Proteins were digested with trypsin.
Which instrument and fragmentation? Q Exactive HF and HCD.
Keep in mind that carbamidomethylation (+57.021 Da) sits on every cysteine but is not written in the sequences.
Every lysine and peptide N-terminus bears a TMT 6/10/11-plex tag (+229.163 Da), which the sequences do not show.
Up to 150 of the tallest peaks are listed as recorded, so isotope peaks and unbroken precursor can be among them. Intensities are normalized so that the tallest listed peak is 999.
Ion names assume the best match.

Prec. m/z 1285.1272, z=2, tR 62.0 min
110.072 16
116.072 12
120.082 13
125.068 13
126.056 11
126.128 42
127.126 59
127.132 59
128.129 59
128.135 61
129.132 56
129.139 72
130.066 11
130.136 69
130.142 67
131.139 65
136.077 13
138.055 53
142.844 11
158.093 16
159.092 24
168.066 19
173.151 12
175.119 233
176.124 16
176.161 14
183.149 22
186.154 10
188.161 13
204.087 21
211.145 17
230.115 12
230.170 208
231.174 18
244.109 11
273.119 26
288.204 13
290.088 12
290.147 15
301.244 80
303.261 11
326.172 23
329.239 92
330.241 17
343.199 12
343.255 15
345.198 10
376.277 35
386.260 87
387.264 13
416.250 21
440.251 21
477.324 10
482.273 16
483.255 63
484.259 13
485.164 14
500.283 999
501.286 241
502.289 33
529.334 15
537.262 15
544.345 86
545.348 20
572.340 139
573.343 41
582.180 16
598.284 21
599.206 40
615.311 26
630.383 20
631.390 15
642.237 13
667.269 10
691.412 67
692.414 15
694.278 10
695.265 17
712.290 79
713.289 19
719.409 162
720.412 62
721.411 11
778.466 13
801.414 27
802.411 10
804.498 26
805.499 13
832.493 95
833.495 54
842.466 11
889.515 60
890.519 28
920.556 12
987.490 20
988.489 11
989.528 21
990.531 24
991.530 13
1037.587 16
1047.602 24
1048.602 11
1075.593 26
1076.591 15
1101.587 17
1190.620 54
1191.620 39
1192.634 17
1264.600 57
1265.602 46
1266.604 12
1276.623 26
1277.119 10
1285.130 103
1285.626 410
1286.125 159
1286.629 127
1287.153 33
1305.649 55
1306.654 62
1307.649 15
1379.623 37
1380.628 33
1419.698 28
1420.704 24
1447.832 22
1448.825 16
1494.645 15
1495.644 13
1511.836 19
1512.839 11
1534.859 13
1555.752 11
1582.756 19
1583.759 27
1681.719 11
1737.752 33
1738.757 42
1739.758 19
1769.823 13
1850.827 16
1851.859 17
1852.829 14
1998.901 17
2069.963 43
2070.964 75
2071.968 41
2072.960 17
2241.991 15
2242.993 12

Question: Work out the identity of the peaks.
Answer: 120.082 immonium F | 126.128 reporter | 127.126 reporter | 127.132 reporter | 128.129 reporter | 128.135 reporter | 129.132 reporter | 129.139 reporter | 130.136 reporter | 130.142 reporter | 131.139 reporter | 136.077 immonium Y | 158.093 y1-NH3 | 159.092 immonium W | 175.119 y1 | 176.124 y1 13C | 183.149 int(PL-CO) | 211.145 int(PL) | 230.170 cleaved tag | 231.174 cleaved tag 13C | 244.109 int(GW) | 273.119 y2-NH3 | 290.147 y2 | 301.244 a1 | 326.172 int(DPL) | 329.239 b1 | 330.241 b1 13C | 386.260 b2 | 387.264 b2 13C | 482.273 y4-H2O | 483.255 y4-NH3 | 484.259 y4-NH3 13C | 500.283 y4 | 501.286 y4 13C | 502.289 y4 13C2 | 544.345 a3 | 545.348 a3 13C | 572.340 b3 | 573.343 b3 13C | 598.284 y5-NH3 | 615.311 y5 | 691.412 a4 | 692.414 a4 13C | 719.409 b4 | 720.412 b4 13C | 721.411 b4 13C2 | 801.414 y7 | 802.411 y7 13C | 804.498 a5 | 805.499 a5 13C | 832.493 b5 | 833.495 b5 13C | 889.515 b6 | 890.519 b6 13C | 987.490 y8 | 988.489 y8 13C | 1047.602 a7 | 1048.602 a7 13C | 1075.593 b7 | 1076.591 b7 13C | 1190.620 b8 | 1191.620 b8 13C | 1192.634 b8 13C2 | 1264.600 y10 | 1265.602 y10 13C | 1266.604 y10 13C2 | 1285.130 parent 2+ | 1305.649 b9 | 1306.654 b9 13C | 1307.649 b9 13C2 | 1379.623 y11 | 1380.628 y11 13C | 1419.698 b10 | 1420.704 b10 13C | 1494.645 y12 | 1495.644 y12 13C | 1582.756 b11 | 1583.759 b11 13C | 1737.752 y14 | 1738.757 y14 13C | 1739.758 y14 13C2 | 1850.827 y15 | 2069.963 b15 | 2070.964 b15 13C | 2071.968 b15 13C2 | 2072.960 b15 13C3

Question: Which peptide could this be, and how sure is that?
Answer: VGWFLGWDDNYWSVDPLDR
Conf.: 99%